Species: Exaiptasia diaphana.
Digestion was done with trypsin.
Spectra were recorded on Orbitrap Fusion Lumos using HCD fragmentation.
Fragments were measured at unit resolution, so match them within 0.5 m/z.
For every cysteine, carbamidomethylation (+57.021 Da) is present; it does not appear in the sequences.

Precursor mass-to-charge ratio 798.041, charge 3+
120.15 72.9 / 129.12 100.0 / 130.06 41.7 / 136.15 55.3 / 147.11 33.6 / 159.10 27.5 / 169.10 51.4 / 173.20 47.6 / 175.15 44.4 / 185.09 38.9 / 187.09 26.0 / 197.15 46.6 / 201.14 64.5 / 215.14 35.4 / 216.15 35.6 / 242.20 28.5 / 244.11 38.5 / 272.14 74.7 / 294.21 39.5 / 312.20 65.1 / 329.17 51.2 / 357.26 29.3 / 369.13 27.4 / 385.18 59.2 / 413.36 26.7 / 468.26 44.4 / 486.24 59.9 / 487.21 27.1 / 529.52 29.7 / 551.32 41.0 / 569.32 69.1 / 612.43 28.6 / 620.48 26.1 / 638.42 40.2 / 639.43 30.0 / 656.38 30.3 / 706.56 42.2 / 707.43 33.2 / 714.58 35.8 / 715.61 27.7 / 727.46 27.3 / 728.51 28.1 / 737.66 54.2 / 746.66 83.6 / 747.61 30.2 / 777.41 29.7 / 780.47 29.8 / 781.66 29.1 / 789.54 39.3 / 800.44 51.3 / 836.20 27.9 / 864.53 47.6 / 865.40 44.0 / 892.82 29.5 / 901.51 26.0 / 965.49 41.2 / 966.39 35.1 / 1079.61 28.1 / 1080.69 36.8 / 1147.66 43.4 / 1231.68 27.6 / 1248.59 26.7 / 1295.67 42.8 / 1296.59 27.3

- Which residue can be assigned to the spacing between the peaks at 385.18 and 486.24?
  The difference is 101.06, which corresponds to threonine (T), residue mass 101.05.

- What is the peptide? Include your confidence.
  [-17.0265]-QCLTTSAGVPVDTNTSTM[+15.9949]TVGPR
Match probability: 0.99
Also possible: n/a

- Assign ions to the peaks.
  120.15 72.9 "n/a" / 129.12 100.0 "n/a" / 130.06 41.7 "n/a" / 136.15 55.3 "n/a" / 147.11 33.6 "n/a" / 159.10 27.5 "n/a" / 169.10 51.4 "n/a" / 173.20 47.6 "n/a" / 175.15 44.4 "y1" / 185.09 38.9 "n/a" / 187.09 26.0 "n/a" / 197.15 46.6 "n/a" / 201.14 64.5 "n/a" / 215.14 35.4 "n/a" / 216.15 35.6 "n/a" / 242.20 28.5 "n/a" / 244.11 38.5 "a2" / 272.14 74.7 "b2 or y2" / 294.21 39.5 "n/a" / 312.20 65.1 "n/a" / 329.17 51.2 "y3" / 357.26 29.3 "a3" / 369.13 27.4 "n/a" / 385.18 59.2 "b3" / 413.36 26.7 "n/a" / 468.26 44.4 "b4-H2O" / 486.24 59.9 "b4" / 487.21 27.1 "n/a" / 529.52 29.7 "y5" / 551.32 41.0 "n/a" / 569.32 69.1 "n/a" / 612.43 28.6 "n/a" / 620.48 26.1 "n/a" / 638.42 40.2 "n/a" / 639.43 30.0 "n/a" / 656.38 30.3 "n/a" / 706.56 42.2 "n/a" / 707.43 33.2 "n/a" / 714.58 35.8 "b14²⁺" / 715.61 27.7 "n/a" / 727.46 27.3 "n/a" / 728.51 28.1 "n/a" / 737.66 54.2 "n/a" / 746.66 83.6 "y14²⁺" / 747.61 30.2 "n/a" / 777.41 29.7 "y7" / 780.47 29.8 "n/a" / 781.66 29.1 "n/a" / 789.54 39.3 "n/a" / 800.44 51.3 "n/a" / 836.20 27.9 "n/a" / 864.53 47.6 "y8" / 865.40 44.0 "n/a" / 892.82 29.5 "n/a" / 901.51 26.0 "b9" / 965.49 41.2 "y9" / 966.39 35.1 "n/a" / 1079.61 28.1 "y10" / 1080.69 36.8 "n/a" / 1147.66 43.4 "n/a" / 1231.68 27.6 "n/a" / 1248.59 26.7 "n/a" / 1295.67 42.8 "y12" / 1296.59 27.3 "y12 iso1"